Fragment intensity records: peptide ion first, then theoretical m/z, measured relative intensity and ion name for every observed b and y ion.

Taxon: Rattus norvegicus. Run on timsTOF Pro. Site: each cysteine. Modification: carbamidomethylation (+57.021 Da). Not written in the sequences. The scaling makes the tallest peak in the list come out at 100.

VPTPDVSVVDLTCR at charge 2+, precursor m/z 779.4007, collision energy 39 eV
298.176, 73 [b3]
395.229, 100 [b4]
436.197, 48 [y3]
510.256, 83 [b5]
549.281, 31 [y4]
609.324, 44 [b6]
664.308, 61 [y5]
696.356, 43 [b7]
763.377, 50 [y6]
795.425, 52 [b8]
862.445, 45 [y7]
894.493, 44 [b9]
949.477, 69 [y8]
1009.520, 57 [b10]
1048.546, 9 [y9]
1163.573, 47 [y10]
1260.625, 36 [y11]
1361.673, 20 [y12]

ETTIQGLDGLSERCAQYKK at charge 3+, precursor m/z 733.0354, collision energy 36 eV
332.145, 45 [b3]
445.229, 19 [b4]
573.288, 39 [b5]
585.290, 28 [y9 2+]
670.343, 20 [y11 2+]
727.856, 15 [y12 2+]
784.398, 37 [y13 2+]
812.909, 100 [y14 2+]
858.420, 24 [b8]
876.939, 70 [y15 2+]
933.481, 26 [y16 2+]
953.499, 26 [y7]
984.004, 56 [y17 2+]
1025.997, 5 [b18 2+]
1339.679, 14 [y11]

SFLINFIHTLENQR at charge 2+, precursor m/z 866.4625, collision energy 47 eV
235.108, 30 [b2]
348.192, 69 [b3]
417.220, 34 [y3]
461.276, 49 [b4]
546.263, 30 [y4]
575.319, 41 [b5]
659.347, 35 [y5]
722.387, 44 [b6]
760.395, 86 [y6]
835.471, 6 [b7]
897.454, 100 [y7]
972.530, 32 [b8]
1010.538, 74 [y8]
1073.578, 22 [b9]
1157.606, 10 [y9]
1271.649, 18 [y10]
1384.733, 10 [y11]

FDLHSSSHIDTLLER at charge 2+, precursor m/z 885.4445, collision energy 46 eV
513.246, 29 [b4]
600.278, 26 [b5]
631.377, 100 [y5]
687.310, 69 [b6]
746.404, 51 [y6]
774.342, 40 [b7]
859.488, 28 [y7]
1083.579, 51 [y9]
1170.611, 18 [y10]
1257.643, 41 [y11]
1394.702, 42 [y12]

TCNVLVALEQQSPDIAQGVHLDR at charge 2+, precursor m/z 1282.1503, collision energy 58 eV
376.129, 67 [b3]
475.197, 69 [b4]
540.289, 34 [y4]
588.281, 39 [b5]
687.349, 100 [b6]
696.379, 69 [y6]
758.387, 55 [b7]
871.471, 10 [b8]
895.474, 85 [y8]
1000.513, 23 [b9]
1128.572, 57 [b10]
1307.670, 47 [y12]

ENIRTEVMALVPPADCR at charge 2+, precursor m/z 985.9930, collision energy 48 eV
335.150, 9 [y2]
357.177, 6 [b3]
450.177, 4 [y3]
521.214, 2 [y4]
614.326, 6 [b5]
618.266, 8 [y5]
715.319, 100 [y6]
814.388, 18 [y7]
927.472, 4 [y8]
998.509, 10 [y9]
1129.549, 8 [y10]
1228.618, 2 [y11]
1357.660, 3 [y12]
1458.708, 1 [y13]

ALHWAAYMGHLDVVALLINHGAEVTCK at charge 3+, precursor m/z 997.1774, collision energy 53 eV
307.143, 64 [y2]
322.187, 100 [b3]
408.191, 53 [y3]
507.260, 85 [y4]
508.267, 55 [b4]
569.766, 88 [b10 2+]
579.304, 56 [b5]
621.319, 94 [y11 2+]
626.308, 70 [b11 2+]
636.302, 48 [y5]
650.341, 44 [b6]
683.822, 87 [b12 2+]
733.356, 54 [b13 2+]
764.361, 67 [y7]
782.890, 70 [b14 2+]
813.404, 36 [b7]
818.409, 87 [b15 2+]
869.961, 24 [y16 2+]
874.951, 76 [b16 2+]
901.420, 21 [y8]
944.445, 45 [b8]
988.035, 55 [b18 2+]
995.033, 94 [y18 2+]
1001.466, 20 [b9]
1015.463, 49 [y9]
1128.547, 74 [y10]
1170.596, 26 [y21 2+]
1206.114, 79 [y22 2+]
1241.631, 90 [y11]
1241.633, 45 [y23 2+]
1242.136, 11 [b23 2+]
1291.670, 48 [b24 2+]
1334.672, 11 [y24 2+]
1354.715, 11 [y12]

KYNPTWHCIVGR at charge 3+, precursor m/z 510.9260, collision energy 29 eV
232.140, 16 [y2]
371.195, 35 [y6 2+]
444.293, 15 [y4]
464.235, 22 [y7 2+]
514.758, 22 [y8 2+]
563.285, 100 [y9 2+]
604.309, 13 [b5]
604.324, 51 [y5]
620.306, 35 [y10 2+]
701.838, 28 [y11 2+]
741.382, 37 [y6]
790.388, 13 [b6]
927.447, 12 [b7]
927.462, 32 [y7]
1028.509, 14 [y8]
1125.562, 12 [y9]

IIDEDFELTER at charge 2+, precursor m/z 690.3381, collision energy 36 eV
227.175, 65 [b2]
304.162, 25 [y2]
342.202, 29 [b3]
405.209, 30 [y3]
471.245, 27 [b4]
518.293, 46 [y4]
586.272, 18 [b5]
647.336, 56 [y5]
794.404, 44 [y6]
862.383, 4 [b7]
909.431, 38 [y7]
1038.474, 33 [y8]
1153.501, 100 [y9]
1266.585, 9 [y10]

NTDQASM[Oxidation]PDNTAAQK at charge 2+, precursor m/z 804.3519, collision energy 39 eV
216.098, 13 [b2]
275.171, 19 [y2]
331.125, 24 [b3]
346.208, 19 [y3]
417.246, 28 [y4]
459.183, 47 [b4]
518.293, 21 [y5]
530.221, 33 [b5]
617.253, 18 [b6]
632.336, 21 [y6]
747.363, 11 [y7]
764.288, 48 [b7]
844.416, 100 [y8]
861.341, 16 [b8]
976.368, 6 [b9]
991.451, 38 [y9]
1078.483, 24 [y10]
1090.411, 13 [b10]
1149.521, 30 [y11]
1191.458, 5 [b11]
1262.495, 6 [b12]
1277.579, 9 [y12]
1333.532, 2 [b13]
1392.606, 9 [y13]
1461.591, 18 [b14]

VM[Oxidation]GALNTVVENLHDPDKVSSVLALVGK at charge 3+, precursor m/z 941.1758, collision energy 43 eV
303.203, 66 [y3]
304.133, 66 [b3]
375.170, 63 [b4]
416.287, 12 [y4]
488.254, 44 [b5]
600.408, 55 [y6]
602.297, 56 [b6]
699.476, 45 [y7]
703.344, 54 [b7]
714.409, 27 [y14 2+]
755.372, 73 [b14 2+]
786.508, 41 [y8]
802.413, 72 [b8]
861.412, 99 [b16 2+]
873.540, 25 [y9]
896.502, 48 [y17 2+]
961.023, 82 [y18 2+]
1010.557, 70 [y19 2+]
1030.524, 28 [b10]
1060.092, 29 [y20 2+]
1062.026, 100 [b20 2+]
1110.615, 67 [y21 2+]
1167.637, 49 [y22 2+]
1203.620, 61 [b23 2+]
1224.179, 72 [y23 2+]
1288.208, 68 [y25 2+]

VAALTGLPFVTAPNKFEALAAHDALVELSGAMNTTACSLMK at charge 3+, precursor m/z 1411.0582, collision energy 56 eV
513.303, 36 [b6]
626.387, 58 [b7]
638.300, 70 [y5]
810.385, 11 [y7]
870.508, 33 [b9]
913.446, 71 [y17 2+]
1075.008, 100 [y20 2+]
1141.662, 54 [b12]
1227.553, 11 [y11]
1284.574, 49 [y12]
1309.721, 51 [b26 2+]
1371.607, 39 [y13]